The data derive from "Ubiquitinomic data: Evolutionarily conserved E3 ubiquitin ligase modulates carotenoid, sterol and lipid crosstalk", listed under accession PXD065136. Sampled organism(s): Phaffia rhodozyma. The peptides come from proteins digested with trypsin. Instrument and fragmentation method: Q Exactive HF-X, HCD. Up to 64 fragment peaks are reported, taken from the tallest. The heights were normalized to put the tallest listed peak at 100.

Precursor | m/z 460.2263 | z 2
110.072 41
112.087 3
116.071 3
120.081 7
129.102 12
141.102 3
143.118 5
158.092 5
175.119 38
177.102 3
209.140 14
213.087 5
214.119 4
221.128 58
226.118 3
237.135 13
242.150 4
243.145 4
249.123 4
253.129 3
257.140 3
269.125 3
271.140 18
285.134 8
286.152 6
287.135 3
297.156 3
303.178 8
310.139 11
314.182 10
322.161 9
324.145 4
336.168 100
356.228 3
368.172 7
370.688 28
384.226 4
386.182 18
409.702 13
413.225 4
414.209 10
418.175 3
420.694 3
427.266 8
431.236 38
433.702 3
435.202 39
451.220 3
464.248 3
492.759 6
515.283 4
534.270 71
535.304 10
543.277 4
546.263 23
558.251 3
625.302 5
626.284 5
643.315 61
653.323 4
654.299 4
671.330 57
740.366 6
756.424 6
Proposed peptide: TFHVMER, 0.99
Chemical formula: C40H62N12O11S; Theoretical neutral mass: 918.4382 Da; Explained intensity: 60%; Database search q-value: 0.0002; Organism: Phaffia rhodozyma; Measured neutral mass: 918.438 Da; Order not shown by the fragments: M5-E6
Interpreted peaks:
mz,ion
175.119,y1
435.202,y3
534.270,y4
671.330,y5
336.168,y5 2+
409.702,y6 2+
249.123,b2
386.182,b3
158.092,y1-NH3
286.152,y2-H2O
287.135,y2-NH3
418.175,y3-NH3
653.323,y5-H2O
654.299,y5-NH3
368.172,b3-H2O
221.128,a2
451.220,prec-H2O 2+
209.140,internal HV-CO
237.135,internal HV
257.140,internal FH-CO
285.134,internal FH
110.072,Imm-H
112.087,Imm-R-NH3
120.081,Imm-F